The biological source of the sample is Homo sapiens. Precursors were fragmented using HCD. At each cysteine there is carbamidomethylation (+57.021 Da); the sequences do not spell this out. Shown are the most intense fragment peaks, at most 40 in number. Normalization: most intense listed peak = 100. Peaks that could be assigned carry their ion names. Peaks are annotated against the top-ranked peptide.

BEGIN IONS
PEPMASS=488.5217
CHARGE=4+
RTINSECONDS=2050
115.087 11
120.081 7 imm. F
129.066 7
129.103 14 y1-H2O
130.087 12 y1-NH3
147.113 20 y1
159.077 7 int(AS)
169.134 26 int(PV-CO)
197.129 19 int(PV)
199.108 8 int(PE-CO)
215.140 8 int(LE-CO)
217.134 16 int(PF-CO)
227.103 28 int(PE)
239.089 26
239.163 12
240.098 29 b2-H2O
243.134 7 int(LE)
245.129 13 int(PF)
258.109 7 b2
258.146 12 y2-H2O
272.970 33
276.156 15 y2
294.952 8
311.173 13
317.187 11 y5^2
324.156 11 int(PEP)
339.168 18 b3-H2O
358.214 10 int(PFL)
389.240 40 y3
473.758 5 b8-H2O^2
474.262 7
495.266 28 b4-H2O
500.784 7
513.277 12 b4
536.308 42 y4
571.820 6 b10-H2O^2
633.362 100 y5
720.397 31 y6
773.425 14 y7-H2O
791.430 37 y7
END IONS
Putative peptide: Q(deam)QVRPKPEPVASPFLEK - 0.75 / QQ(deam)VRPKPEPVASPFLEK - 0.25
Same sequence; the site is what is uncertain.
Protein: Protoheme IX farnesyltransferase, mitochondrial (COX10, Q12887)
Protein's organism: Homo sapiens
Precursor neutral mass: 1950.058 Da